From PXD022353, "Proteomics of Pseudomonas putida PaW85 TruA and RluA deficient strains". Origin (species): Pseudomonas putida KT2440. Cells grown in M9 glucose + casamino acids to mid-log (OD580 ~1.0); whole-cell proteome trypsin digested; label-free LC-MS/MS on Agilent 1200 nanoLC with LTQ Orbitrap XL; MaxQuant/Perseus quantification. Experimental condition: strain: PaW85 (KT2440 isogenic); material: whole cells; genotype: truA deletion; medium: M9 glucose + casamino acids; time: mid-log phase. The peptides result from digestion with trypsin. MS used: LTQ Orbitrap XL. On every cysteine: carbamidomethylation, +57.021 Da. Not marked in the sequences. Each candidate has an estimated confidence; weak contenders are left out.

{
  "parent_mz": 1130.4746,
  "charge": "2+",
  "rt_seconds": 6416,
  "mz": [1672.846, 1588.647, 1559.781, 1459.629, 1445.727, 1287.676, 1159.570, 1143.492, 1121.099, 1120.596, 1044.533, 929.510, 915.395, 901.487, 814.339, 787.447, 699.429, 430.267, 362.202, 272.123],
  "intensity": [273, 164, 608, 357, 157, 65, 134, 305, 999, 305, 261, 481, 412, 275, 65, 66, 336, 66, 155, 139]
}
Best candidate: AAEASNQEGCVDITCYEASGK (good, 90%)
Modified residues: only the fixed ones
Molecular formula: C90H142N26O38S2
Calculated mass: 2258.9420 Da
Error: -3.2 ppm
Explained intensity: 28%
Protein: Outer membrane ferripyoverdine receptor FpvA, TonB-dependent (fpvA, Q88F81)
Precursor neutral mass: 2258.935 Da
Fragment matches:
272.123 b3
362.202 y4
814.339 y7
915.395 y8
1143.492 y10
1459.629 y13
1588.647 y14
Looks chimeric with: LSSGLKINSAKDDAAGLQISNR (2+), giving y9 929.510, y10 1044.533, y11 1159.570, y14 1445.727, y15 1559.781, y16 1672.846